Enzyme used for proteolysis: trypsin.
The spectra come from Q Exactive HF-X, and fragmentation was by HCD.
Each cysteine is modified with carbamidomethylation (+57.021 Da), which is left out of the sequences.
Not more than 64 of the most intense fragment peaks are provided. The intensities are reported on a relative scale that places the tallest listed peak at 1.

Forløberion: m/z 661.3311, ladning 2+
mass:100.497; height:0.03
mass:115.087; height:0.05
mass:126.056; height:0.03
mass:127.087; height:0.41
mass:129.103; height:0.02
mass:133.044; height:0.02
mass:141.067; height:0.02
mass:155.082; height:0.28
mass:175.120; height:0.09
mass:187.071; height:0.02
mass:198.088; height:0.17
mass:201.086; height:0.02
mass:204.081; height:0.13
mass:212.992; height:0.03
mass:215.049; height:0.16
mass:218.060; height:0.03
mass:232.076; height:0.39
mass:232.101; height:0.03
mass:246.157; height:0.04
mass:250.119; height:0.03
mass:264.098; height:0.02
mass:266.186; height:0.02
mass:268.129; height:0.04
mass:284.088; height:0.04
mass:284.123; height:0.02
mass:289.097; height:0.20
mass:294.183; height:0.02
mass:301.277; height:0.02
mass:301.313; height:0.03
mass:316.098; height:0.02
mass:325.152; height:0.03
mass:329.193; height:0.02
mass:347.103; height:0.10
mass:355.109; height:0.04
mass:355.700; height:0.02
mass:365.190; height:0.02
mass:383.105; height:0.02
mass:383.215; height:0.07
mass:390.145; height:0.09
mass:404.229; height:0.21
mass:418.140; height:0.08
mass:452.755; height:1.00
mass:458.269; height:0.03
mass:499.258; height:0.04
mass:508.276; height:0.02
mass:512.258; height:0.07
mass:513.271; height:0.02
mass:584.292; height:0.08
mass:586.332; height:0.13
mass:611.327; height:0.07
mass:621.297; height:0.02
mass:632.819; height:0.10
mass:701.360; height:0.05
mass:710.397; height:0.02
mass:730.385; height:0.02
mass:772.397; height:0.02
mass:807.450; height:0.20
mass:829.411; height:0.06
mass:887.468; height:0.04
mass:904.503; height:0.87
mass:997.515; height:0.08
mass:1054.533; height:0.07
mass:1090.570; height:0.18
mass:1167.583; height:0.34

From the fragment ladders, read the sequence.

Taking the precursor at m/z 661.3311 with its charge of 2+, we get a neutral mass of 1320.648 Da.

y ladder, read from the C-terminal end, beginning with water plus a proton (19.018):
y1 175.120: +156.102 = R
y2 246.157: +71.037 = A
y3 383.215: +137.058 = H
y4 512.258: +129.043 = E
y5 611.327: +99.069 = V
y6 710.397: +99.070 = V
y7 807.450: +97.053 = P
y8 904.503: +97.053 = P
y(n) 1090.570: +186.067 = perhaps W, or A + D, or E + G (order unknown)
The gap from the last y ion to the whole peptide (MH+) is 231.08, which corresponds to perhaps A + C(+57.02) (order unknown)

b ladder from the N-terminus, baseline proton = 1.007:
b2 232.076: +231.069 = perhaps A + C(+57.02) (order unknown)
b3 289.097: +57.021 = G
b4 418.140: +129.043 = E

Partial sequence: [gap 231.069]GEPPVVEHAR.

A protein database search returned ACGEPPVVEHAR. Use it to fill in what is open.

The gap of 231.069 is AC[Carbamidomethyl], calculated 231.068.
Whole peptide: calculated 1320.624 Da, measured 1320.648.

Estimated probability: 0.90
Assigned peaks: y8++ = 452.76 | y8 = 904.50 | b2 = 232.08 | y7++ = 404.23 | b3 = 289.10 | y7 = 807.45 | y10 = 1090.57 | a2 = 204.08 | int(CGE) = 347.10 | y1 = 175.12 | a4 = 390.15 | b4 = 418.14 | y5 = 611.33 | y3 = 383.22 | y4 = 512.26 | y8-NH3 = 887.47 | y2 = 246.16 | int(CG) = 218.06 | y6 = 710.40 | int(GEP) = 284.12 | C(cam) immonium = 133.04 | int(PPV) = 294.18 | int(GE) = 187.07 | y9-H2O++ = 508.28 | y6++ = 355.70